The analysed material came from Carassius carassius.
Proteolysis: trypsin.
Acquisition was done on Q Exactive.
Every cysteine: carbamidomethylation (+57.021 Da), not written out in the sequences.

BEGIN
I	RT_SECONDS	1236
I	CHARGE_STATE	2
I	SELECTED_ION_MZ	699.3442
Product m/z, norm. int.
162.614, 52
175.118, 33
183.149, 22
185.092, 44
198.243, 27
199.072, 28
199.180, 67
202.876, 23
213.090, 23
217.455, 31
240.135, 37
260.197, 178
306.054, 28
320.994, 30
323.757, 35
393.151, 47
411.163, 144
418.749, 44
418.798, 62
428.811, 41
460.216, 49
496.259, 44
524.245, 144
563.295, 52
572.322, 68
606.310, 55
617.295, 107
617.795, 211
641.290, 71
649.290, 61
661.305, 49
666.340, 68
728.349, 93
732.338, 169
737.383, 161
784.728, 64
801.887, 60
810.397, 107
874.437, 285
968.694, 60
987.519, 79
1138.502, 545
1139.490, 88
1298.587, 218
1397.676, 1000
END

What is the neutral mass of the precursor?
In daltons, 1396.674, from (m/z − 1.00728) × 2.

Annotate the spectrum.
260.197,y2+
666.340,y5+
737.383,y6+
874.437,y7+
987.519,y8+
606.310,y10++
411.163,b4+
524.245,b5+
661.305,b6+
732.338,b7+
1138.502,b10+
393.151,b4-H2O+
617.295,b11-H2O++
1397.676,precursor+

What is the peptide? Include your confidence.
1. DASHLHAYQDIK (99%)

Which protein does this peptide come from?
Glycoprotein M6Bb isoform X1 (gpm6bb, A0A6P6Q070, Carassius auratus), residues 250 to 261.